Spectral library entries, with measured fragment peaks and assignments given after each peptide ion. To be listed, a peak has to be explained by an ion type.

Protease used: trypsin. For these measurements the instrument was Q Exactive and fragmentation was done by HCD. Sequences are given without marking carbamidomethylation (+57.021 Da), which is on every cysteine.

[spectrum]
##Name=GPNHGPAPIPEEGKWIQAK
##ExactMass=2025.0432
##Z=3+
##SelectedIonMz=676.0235
ProductMz	I(rel)	ion
147.113	0.155	y1
155.081	0.094	b2
159.091	0.072	Imm-W
169.097	0.072	PA internal
183.149	0.233	PI-CO internal
186.124	0.108	GK internal
199.107	0.225	PE-CO internal
200.139	0.076	y2-H2O
211.144	0.062	PI internal
218.150	0.186	y2
226.119	0.065	GPA internal
227.102	0.305	PE internal
280.632	0.108	b6++
315.164	0.057	EGK internal
316.151	0.079	b7++
328.198	0.090	y3-H2O
329.181	0.125	y3-NH3
346.208	0.122	y3
356.144	0.150	PEE internal
356.164	0.054	b8-NH3++
363.178	0.072	HGPA internal
364.677	1.000	b8++
378.188	0.101	a4
406.183	0.130	b4
421.219	0.074	b9++
459.292	0.141	y4
463.204	0.166	b5
471.264	0.060	y8-H2O++
541.261	0.138	PEEGK internal
560.257	0.101	b6
593.316	0.674	y10++
603.300	0.063	a7
614.268	0.054	b7-NH3
631.294	0.594	b7
645.372	0.213	y5
727.339	0.084	PEEGKW internal
813.433	0.211	a9
824.405	0.092	b9-NH3
830.489	0.149	y7
841.430	0.536	b9
959.530	0.164	y8
1088.573	0.115	y9
1185.625	0.548	y10
Confidence in the match: confident, 99%

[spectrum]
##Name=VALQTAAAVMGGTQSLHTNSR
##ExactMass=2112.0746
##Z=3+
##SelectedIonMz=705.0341
ProductMz	I(rel)	ion
157.133	0.170	AL-CO internal
171.113	1.000	b2
173.092	0.213	TA internal
173.128	0.169	SL-CO internal
175.119	0.167	y1
185.128	0.163	AL internal
201.123	0.108	SL internal
212.103	0.215	QT-H2O internal
214.118	0.256	AAA internal
226.118	0.105	TAA-H2O internal
230.113	0.194	QT internal
242.150	0.737	LQ internal
244.129	0.320	TAA internal
262.150	0.119	y2
284.197	0.177	b3
313.187	0.238	ALQ internal
315.166	0.348	TAAA internal
325.187	0.201	LQT-H2O internal
343.197	0.130	LQT internal
376.194	0.187	y3
414.234	0.166	ALQT internal
477.242	0.433	y4
579.287	0.135	y11++
614.300	0.511	y5
644.806	0.159	y12++
694.339	0.104	y13++
727.382	0.164	y6
765.376	0.069	y15++
814.415	0.270	y7
942.476	0.153	y8
1043.518	0.078	y9
1100.544	0.180	y10
1157.565	0.544	y11
1288.607	0.418	y12
1387.676	0.090	y13
1388.673	0.094	y13 isotope
Confidence in the match: confident, 99%